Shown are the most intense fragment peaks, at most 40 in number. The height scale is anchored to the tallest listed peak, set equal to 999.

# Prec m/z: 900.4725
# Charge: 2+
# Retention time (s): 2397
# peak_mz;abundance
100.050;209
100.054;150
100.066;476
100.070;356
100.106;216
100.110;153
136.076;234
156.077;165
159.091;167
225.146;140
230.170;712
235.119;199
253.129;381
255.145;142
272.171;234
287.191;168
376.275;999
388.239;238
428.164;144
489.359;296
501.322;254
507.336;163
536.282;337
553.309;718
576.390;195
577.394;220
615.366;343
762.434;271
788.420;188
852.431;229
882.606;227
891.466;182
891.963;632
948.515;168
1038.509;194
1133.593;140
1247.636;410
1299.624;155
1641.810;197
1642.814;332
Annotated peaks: 159.091 -> imm(W), 230.170 -> tag ion, 255.145 -> y2-NH3, 272.171 -> y2, 287.191 -> b1, 388.239 -> b2, 501.322 -> b3, 536.282 -> y5-NH3, 553.309 -> y5, 615.366 -> b4, 762.434 -> b5, 852.431 -> y8, 891.466 -> parent-H2O++, 891.963 -> parent-NH3++, 948.515 -> b6, 1038.509 -> y9, 1133.593 -> b8, 1247.636 -> b9, 1299.624 -> y11
Peptide: [+229.1629]-GTLNFWGQNPPSPR - confident, 99%
Mods: a TMT 6/10/11-plex tag on the N-terminus; Calculated mass: 1798.9318 Da; Precursor error: -0.7 ppm; Explained intensity: 50%; Bond coverage: 9 of 13; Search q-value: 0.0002; Neutral mass: 1798.930 Da; Order not shown by the fragments: G7-Q8, P10-S12, P13-R14

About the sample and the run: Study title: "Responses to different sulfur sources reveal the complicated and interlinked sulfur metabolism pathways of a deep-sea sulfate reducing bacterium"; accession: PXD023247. Derived from Oceanidesulfovibrio marinus. The peptides come from proteins digested with trypsin. These are HCD spectra acquired on Q Exactive Plus.